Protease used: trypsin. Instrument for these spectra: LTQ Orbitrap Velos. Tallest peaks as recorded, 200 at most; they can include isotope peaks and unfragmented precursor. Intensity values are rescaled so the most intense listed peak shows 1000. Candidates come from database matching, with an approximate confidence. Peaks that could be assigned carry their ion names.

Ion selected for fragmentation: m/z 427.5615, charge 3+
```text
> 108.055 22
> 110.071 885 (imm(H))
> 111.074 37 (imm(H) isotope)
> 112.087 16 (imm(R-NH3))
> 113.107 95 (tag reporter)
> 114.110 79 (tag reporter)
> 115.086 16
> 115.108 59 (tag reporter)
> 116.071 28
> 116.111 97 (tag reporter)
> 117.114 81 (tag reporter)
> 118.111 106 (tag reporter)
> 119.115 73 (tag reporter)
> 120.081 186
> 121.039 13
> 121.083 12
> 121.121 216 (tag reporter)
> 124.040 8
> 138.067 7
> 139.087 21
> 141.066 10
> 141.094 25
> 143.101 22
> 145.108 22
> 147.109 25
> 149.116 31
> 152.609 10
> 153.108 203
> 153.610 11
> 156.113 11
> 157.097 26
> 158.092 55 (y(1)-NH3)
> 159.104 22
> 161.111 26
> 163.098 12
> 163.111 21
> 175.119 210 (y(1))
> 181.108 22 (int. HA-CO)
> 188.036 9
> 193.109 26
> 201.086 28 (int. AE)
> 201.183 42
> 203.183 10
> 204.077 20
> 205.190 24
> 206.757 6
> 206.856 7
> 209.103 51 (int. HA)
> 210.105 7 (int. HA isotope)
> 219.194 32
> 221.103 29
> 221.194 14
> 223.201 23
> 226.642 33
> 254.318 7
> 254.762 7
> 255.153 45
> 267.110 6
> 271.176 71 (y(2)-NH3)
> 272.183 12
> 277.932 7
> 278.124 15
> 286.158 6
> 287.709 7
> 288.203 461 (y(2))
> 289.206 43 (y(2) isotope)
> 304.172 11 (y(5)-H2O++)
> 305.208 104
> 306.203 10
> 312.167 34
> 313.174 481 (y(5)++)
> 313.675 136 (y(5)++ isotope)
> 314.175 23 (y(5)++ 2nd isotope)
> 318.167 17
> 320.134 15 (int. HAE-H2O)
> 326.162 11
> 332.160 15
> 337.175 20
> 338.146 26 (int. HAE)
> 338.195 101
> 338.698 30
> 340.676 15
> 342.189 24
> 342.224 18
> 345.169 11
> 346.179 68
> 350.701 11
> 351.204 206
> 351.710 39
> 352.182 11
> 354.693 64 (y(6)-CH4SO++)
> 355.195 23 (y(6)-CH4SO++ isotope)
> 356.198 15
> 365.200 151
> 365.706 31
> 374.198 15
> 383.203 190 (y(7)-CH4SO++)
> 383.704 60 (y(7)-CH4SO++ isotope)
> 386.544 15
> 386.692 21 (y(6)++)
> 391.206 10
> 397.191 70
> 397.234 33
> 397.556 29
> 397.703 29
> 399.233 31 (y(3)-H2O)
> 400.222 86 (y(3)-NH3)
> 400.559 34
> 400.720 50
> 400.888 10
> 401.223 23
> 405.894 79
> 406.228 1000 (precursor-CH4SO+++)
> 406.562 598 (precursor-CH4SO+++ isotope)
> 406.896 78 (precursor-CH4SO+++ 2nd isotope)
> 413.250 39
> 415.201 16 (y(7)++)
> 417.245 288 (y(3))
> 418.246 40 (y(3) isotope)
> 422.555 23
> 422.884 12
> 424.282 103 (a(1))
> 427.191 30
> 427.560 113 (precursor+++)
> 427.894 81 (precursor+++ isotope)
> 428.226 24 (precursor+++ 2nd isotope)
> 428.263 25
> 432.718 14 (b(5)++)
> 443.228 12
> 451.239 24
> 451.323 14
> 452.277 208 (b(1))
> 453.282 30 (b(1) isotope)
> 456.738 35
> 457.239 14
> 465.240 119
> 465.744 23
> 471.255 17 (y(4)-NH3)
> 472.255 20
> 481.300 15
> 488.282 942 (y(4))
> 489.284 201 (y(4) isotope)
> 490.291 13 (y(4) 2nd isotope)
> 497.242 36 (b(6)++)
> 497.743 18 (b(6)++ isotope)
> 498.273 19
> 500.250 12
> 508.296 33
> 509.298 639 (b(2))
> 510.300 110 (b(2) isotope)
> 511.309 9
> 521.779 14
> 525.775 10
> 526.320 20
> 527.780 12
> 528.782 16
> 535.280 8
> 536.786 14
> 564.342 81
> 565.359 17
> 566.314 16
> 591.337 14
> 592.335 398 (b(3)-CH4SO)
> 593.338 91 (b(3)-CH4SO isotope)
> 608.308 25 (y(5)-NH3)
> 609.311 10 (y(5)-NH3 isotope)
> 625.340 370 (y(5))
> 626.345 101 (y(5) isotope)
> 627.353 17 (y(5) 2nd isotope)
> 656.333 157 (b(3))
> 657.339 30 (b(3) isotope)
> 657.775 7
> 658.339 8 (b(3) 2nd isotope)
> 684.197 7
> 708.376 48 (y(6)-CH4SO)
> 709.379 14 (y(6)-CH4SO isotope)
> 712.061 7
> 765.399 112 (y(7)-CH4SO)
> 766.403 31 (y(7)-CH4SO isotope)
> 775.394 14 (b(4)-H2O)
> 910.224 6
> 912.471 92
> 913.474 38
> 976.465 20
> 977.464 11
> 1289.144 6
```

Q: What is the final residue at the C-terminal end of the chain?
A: Arginine, symbol R.

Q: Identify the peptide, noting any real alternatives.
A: [iTRAQ8plex]-FGM[Oxidation]HAEIR, 99%

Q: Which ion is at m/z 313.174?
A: The m/z 313.174 peak is y(5)++, meaning the last 5 residues (HAEIR), charge 2+.

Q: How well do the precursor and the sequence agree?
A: The calculated value is m/z 427.5623, and the resulting error is -1.8 ppm.